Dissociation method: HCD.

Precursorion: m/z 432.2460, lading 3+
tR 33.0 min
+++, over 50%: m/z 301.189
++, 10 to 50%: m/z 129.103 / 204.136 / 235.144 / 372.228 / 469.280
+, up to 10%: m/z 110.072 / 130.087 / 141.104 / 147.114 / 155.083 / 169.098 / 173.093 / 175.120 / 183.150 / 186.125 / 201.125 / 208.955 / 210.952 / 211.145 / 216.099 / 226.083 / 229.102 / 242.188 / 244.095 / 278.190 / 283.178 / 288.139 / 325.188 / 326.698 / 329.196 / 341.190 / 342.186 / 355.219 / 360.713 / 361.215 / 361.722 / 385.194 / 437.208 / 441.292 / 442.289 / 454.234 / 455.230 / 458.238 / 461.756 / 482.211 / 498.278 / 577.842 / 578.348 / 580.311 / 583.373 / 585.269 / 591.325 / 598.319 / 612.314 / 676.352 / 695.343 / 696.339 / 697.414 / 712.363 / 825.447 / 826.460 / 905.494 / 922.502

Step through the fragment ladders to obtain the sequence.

The precursor has m/z 432.2460 and charge 3+, which gives a neutral mass of 1293.716 Da.

The y-ion series, read from the C-terminus, with a start of 19.018 (water plus a proton):
y1 147.114: +128.096 = K
y2 204.136: +57.022 = G
y3 301.189: +97.053 = P
y4 372.228: +71.039 = A
y5 469.280: +97.052 = P
y6 598.319: +129.039 = E
y7 712.363: +114.044 = N
y8 825.447: +113.084 = L/I
y9 922.502: +97.055 = P
Difference between MH+ and the last y ion: 372.22 = an unread stretch

Stepping through the b ions from the N-terminus, beginning from a proton (1.007):
b2 242.188: +241.181 = a gap consistent with K + L/I
b? 583.373: +341.185 = an unread stretch
b? 697.414: +114.041 = N
b? 826.460: +129.046 = E

Between the cleavages of b 242.188 and y 922.502, by the precursor mass: 131.04 = M

Reading, N- to C-terminus: [241.181]MPLNEPAPGK (unresolved stretches are given as masses). Read L as L or I.

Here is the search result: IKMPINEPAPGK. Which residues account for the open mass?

The gap of 241.181 is IK, calculated 241.179.
The peptide's calculated mass is 1293.711 Da.

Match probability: 0.99
Annotated peaks: 301.189 y3, 469.280 y5, 129.103 y1-H2O, 204.136 y2, 235.144 y5++, 372.228 y4, 183.150 int PI-CO, 147.114 y1, 712.363 y7, 283.178 y3-H2O, 580.311 y6-H2O, 325.188 int PIN, 454.234 int PINE, 922.502 y9, 244.095 int NE, 242.188 b2, 461.756 y9++, 141.104 int PA-CO, 169.098 int PA, 130.087 y1-NH3, 226.083 int NE-H2O, 342.186 int MPI, 186.125 y2-H2O, 211.145 int PI, 591.325 y11++, 583.373 b5, 216.099 int NE-CO, 598.319 y6, 695.343 y7-NH3, 229.102 int MP, 355.219 b3-H2O, 155.083 int PG, 826.460 b7, 905.494 b8-H2O, 697.414 b6, 825.447 y8